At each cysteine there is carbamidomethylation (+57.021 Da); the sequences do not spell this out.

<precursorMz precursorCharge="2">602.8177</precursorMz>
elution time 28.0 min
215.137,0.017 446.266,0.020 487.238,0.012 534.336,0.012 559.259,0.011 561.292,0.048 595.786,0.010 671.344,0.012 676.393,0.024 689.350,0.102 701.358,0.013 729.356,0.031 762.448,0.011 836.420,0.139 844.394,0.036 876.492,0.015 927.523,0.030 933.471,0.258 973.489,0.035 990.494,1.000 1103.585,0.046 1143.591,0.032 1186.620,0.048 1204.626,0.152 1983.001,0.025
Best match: TIGPFQDALDK, almost certain
Mods: none | Intensity explained: 84% | Cleavages seen: 7 of 10 | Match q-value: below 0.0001 | Precursor neutral mass: 1203.621 Da | Residues the ladder does not order: A8-K11
Fragment annotation:
215.137,0.017[b2+] 446.266,0.020[y4+] 487.238,0.012[y9-NH3++] 534.336,0.012[?] 559.259,0.011[?] 561.292,0.048[y5+] 595.786,0.010[?] 671.344,0.012[y6-H2O+] 676.393,0.024[?] 689.350,0.102[y6+] 701.358,0.013[?] 729.356,0.031[?] 762.448,0.011[?] 836.420,0.139[y7+] 844.394,0.036[?] 876.492,0.015[?] 927.523,0.030[?] 933.471,0.258[y8+] 973.489,0.035[?] 990.494,1.000[y9+] 1103.585,0.046[y10+] 1143.591,0.032[?] 1186.620,0.048[?] 1204.626,0.152[prec+] 1983.001,0.025[?]

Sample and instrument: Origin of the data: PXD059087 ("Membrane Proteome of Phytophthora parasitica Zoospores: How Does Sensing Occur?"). Source species: Phytophthora nicotianae. Recorded for this sample: material: zoospore flagella membrane fraction; time: zoospore stage; medium: V8 liquid medium, then 2% water agar for 7 days, zoospores released in water; extract: membrane-enriched (Mem-PER), SDS-PAGE gel band in-gel tryptic digest. Proteins were cut into peptides with trypsin. MS used: timsTOF Pro.